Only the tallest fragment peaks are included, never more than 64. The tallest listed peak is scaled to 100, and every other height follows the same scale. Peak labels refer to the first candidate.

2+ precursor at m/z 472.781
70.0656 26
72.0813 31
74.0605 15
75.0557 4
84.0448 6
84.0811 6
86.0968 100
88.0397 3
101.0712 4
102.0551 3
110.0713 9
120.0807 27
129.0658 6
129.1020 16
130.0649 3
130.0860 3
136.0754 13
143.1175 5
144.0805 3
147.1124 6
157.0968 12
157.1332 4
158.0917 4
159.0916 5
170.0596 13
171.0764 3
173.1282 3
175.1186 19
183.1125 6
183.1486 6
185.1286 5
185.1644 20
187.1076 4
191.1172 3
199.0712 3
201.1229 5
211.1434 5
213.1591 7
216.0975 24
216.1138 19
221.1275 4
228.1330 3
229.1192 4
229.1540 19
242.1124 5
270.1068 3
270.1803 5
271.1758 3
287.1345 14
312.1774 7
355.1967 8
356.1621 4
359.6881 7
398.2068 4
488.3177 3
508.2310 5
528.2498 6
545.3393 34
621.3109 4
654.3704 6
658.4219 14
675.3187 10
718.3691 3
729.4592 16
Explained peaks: y1 +R at 175.1186; y4 +SIL at 488.3177; y5 +G at 545.3393; y6 +L at 658.4219; y7 +A at 729.4592; b2 +TN at 216.0975; b3 +A at 287.1345; y1-NH3 at 158.0917; y2-NH3 at 271.1758; b2-NH3 at 199.0712; b3-NH3 at 270.1068; a1 at 74.0605; L/I immonium at 86.0968
Peptide call: TNALGSILR (0.99)
Modifications: none
Chemical formula: C40H73N13O13
Calculated monoisotopic mass: 943.5451 Da
Share of listed intensity explained: 39%
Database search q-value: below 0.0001
Protein match: Asparaginyl-tRNA synthetase (Nars2, Q8BGV0)
Neutral mass: 943.547 Da

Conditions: Organism(s): Mus musculus. The sample: genotype: wild type. Peptides were produced with trypsin as the protease. Data were collected with HCD fragmentation on Q Exactive Plus.